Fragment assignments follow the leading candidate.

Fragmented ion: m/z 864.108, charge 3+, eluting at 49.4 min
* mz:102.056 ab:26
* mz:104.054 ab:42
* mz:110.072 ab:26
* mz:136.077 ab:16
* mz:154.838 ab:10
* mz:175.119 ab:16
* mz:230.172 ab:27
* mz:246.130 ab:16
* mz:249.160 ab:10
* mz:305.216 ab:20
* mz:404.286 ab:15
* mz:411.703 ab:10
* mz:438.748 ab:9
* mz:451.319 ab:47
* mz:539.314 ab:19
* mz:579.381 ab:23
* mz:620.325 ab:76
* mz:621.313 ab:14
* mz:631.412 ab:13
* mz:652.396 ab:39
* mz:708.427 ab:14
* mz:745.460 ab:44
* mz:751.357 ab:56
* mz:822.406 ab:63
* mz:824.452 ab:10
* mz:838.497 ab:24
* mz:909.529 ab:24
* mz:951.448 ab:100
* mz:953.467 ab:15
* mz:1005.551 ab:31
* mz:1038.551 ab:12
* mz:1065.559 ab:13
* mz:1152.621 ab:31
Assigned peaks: 175.12 -> y1 +R | 539.31 -> y4 +HNL | 652.40 -> y5 +L | 838.50 -> y7 +SV | 909.53 -> y8 +A | 1152.62 -> y10 +NE | 620.33 -> b3 +(+304.21)-AED | 751.36 -> b4 +M | 822.41 -> b5 +A | 951.45 -> b6 +E | 102.06 -> E immonium | 104.05 -> M immonium | 110.07 -> H immonium | 305.22 -> cleaved tag
Sequence: (+304.21)-AEDMAELTC(+57.02)LNEASVLHNLR - secure
Calculated monoisotopic mass: 2589.2852 Da
Species: Mus musculus
Order taken from the database: A1-D3, L7-L10, N11-E12, S14-V15, H17-L19

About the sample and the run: The sample comes from Mus musculus. Sample conditions: material: medial prefrontal cortex. Peptides were produced with trypsin as the protease. Mass spectrometer: Orbitrap Fusion Lumos.